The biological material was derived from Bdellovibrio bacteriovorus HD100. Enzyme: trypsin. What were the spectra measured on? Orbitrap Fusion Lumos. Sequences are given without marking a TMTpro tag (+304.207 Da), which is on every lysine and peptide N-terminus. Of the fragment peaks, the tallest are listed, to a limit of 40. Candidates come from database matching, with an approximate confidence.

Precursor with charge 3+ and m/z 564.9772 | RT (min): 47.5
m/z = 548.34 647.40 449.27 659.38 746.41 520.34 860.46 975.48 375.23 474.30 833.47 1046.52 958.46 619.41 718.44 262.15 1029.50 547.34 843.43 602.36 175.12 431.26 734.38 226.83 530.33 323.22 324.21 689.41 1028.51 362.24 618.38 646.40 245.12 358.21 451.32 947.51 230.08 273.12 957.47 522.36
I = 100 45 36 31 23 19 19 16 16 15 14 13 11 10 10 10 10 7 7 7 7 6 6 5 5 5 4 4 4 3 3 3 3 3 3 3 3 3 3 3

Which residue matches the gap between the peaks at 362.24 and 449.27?
Peak-to-peak difference 87.03; matches serine (S), residue mass 87.03.

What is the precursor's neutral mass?
1691.910 Da; that is (m/z − 1.00728) times 3.

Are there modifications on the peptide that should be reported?
None to report.

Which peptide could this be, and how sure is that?
GSVVADNSGQVLSR
How sure: very high
Also possible: none

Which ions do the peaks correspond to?
175.12 -> y1, 262.15 -> y2, 375.23 -> y3, 474.30 -> y4, 602.36 -> y5, 659.38 -> y6, 746.41 -> y7, 860.46 -> y8, 975.48 -> y9, 1046.52 -> y10, 362.24 -> b1, 449.27 -> b2, 548.34 -> b3, 647.40 -> b4, 718.44 -> b5, 833.47 -> b6, 947.51 -> b7, 245.12 -> y2-NH3, 358.21 -> y3-NH3, 843.43 -> y8-NH3, 957.47 -> y9-H2O, 958.46 -> y9-NH3, 1028.51 -> y10-H2O, 1029.50 -> y10-NH3, 431.26 -> b2-H2O, 530.33 -> b3-H2O, 520.34 -> a3, 619.41 -> a4, 230.08 -> int(DN), 273.12 -> int(SGQ)

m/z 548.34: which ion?
The signal at m/z 548.34 is annotated b3: the first 3 residues (GSV), charge 1+.